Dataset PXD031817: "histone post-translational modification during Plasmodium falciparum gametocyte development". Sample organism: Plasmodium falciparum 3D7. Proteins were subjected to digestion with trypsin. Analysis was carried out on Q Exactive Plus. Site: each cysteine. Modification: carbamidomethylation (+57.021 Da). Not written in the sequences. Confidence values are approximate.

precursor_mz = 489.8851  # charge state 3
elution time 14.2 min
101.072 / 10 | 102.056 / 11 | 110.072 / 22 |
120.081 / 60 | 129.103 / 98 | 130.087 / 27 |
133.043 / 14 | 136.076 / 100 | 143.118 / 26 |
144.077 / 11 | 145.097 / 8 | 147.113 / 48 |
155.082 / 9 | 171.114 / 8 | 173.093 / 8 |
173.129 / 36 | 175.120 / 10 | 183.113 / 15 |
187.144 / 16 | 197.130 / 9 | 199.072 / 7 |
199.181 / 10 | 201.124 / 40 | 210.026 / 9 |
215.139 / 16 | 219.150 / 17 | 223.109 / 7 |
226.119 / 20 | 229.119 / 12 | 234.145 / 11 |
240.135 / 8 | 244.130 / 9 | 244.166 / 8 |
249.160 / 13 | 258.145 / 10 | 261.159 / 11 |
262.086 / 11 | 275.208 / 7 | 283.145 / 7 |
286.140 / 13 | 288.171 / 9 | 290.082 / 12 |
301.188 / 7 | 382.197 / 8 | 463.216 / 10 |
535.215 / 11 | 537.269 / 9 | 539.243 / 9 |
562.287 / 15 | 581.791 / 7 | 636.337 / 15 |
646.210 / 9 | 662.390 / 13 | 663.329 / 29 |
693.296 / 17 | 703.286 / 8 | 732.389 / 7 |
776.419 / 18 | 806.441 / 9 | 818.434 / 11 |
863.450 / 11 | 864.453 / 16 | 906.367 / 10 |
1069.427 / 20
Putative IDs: {"IDGIYDDHDYNK": 0.99}
Mods: none | Formula: C64H90N16O24 | Theoretical neutral mass: 1466.6314 Da | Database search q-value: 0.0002
Peak annotations:
101.072 / 10 <?> | 102.056 / 11 <?> | 110.072 / 22 <imm H> |
120.081 / 60 <?> | 129.103 / 98 <y1-H2O> | 130.087 / 27 <y1-NH3> |
133.043 / 14 <?> | 136.076 / 100 <imm Y> | 143.118 / 26 <?> |
144.077 / 11 <?> | 145.097 / 8 <?> | 147.113 / 48 <y1> |
155.082 / 9 <?> | 171.114 / 8 <?> | 173.093 / 8 <?> |
173.129 / 36 <?> | 175.120 / 10 <?> | 183.113 / 15 <?> |
187.144 / 16 <?> | 197.130 / 9 <?> | 199.072 / 7 <?> |
199.181 / 10 <?> | 201.124 / 40 <a2> | 210.026 / 9 <?> |
215.139 / 16 <?> | 219.150 / 17 <?> | 223.109 / 7 <?> |
226.119 / 20 <?> | 229.119 / 12 <b2> | 234.145 / 11 <?> |
240.135 / 8 <?> | 244.130 / 9 <y2-NH3> | 244.166 / 8 <?> |
249.160 / 13 <?> | 258.145 / 10 <a3> | 261.159 / 11 <y2> |
262.086 / 11 <?> | 275.208 / 7 <?> | 283.145 / 7 <?> |
286.140 / 13 <b3> | 288.171 / 9 <?> | 290.082 / 12 <?> |
301.188 / 7 <?> | 382.197 / 8 <?> | 463.216 / 10 <?> |
535.215 / 11 <y8^2> | 537.269 / 9 <?> | 539.243 / 9 <y4> |
562.287 / 15 <b5> | 581.791 / 7 <?> | 636.337 / 15 <?> |
646.210 / 9 <?> | 662.390 / 13 <?> | 663.329 / 29 <?> |
693.296 / 17 <?> | 703.286 / 8 <?> | 732.389 / 7 <?> |
776.419 / 18 <?> | 806.441 / 9 <?> | 818.434 / 11 <?> |
863.450 / 11 <?> | 864.453 / 16 <?> | 906.367 / 10 <y7> |
1069.427 / 20 <y8>